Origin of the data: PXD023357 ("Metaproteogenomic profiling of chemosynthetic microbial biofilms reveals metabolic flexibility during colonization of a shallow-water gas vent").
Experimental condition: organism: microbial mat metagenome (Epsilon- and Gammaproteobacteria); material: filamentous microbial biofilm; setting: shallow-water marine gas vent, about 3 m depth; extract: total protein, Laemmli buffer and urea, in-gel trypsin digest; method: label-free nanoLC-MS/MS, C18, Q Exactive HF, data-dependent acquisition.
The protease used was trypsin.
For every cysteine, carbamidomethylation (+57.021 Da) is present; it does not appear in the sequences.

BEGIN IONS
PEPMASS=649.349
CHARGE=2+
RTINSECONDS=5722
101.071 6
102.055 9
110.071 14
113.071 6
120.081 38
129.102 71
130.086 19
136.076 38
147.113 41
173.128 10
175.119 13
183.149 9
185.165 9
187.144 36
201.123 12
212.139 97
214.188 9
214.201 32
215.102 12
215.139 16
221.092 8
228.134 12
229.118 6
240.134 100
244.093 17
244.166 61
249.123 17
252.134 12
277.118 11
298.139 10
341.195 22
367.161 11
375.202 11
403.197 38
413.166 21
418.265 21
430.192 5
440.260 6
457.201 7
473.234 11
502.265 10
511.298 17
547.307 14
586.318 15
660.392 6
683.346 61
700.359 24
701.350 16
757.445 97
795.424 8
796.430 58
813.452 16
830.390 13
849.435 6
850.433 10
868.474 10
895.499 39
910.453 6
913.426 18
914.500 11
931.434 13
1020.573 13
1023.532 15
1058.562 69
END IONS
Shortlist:
* (+26.02)-NVYVIGDAVGHK (fairly confident, 85%)
Bond coverage: 8 of 11 | Residues the ladder does not order: N1-V2, G6-D7, G10-H11
Peaks accounted for:
147.113	y1
341.195	y3
440.260	y4
511.298	y5
683.346	y7
796.430	y8
895.499	y9
1058.562	y10
240.134	b2
403.197	b3
502.265	b4
129.102	y1-H2O
130.086	y1-NH3
113.071	a1
212.139	a2
375.202	a3
228.134	int(AVG)
244.093	int(GDA)
110.071	H immonium
136.076	Y immonium